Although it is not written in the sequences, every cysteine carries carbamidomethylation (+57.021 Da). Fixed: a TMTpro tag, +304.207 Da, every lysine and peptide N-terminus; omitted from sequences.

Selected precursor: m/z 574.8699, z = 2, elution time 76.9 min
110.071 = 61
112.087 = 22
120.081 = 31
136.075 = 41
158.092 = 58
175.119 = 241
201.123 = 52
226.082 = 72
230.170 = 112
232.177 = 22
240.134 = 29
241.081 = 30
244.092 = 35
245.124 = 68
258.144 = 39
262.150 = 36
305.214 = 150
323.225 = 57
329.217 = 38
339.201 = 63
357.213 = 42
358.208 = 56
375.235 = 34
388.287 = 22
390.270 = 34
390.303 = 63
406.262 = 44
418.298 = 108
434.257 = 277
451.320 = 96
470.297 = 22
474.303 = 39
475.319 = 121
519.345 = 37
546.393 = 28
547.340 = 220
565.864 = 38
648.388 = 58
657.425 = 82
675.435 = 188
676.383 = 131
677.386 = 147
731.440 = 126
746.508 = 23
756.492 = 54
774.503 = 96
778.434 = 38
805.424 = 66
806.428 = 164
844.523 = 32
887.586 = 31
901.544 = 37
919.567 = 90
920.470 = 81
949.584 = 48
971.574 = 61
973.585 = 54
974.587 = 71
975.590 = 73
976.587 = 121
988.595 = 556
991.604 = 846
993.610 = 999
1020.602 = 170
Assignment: IGVTVLSR, probability 99%
Theoretical neutral mass: 1147.7249 Da
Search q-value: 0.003
Residues whose order the peaks leave open: V3-T4
Fragment matches: 112.087: Imm-R-NH3 | 158.092: y1-NH3+ | 175.119: y1+ | 240.134: int. GVT-H2O | 245.124: y2-NH3+ | 258.144: int. GVT | 262.150: y2+ | 305.214: intact tag | 357.213: int. GVTV | 358.208: y3-NH3+ | 375.235: y3+ | 390.303: a1+ | 418.298: b1+ | 474.303: y4+ | 475.319: b2+ | 546.393: a3+ | 565.864: p-H2O++ | 657.425: b4-H2O+ | 675.435: b4+ | 731.440: y7+ | 746.508: a5+ | 756.492: b5-H2O+ | 774.503: b5+ | 887.586: b6+

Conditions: The material is from Mus musculus. Sample conditions: material: chondrocytes; extract: total protein (unenriched); fraction: 03. Proteins were digested with trypsin. Measured on Orbitrap Fusion Lumos.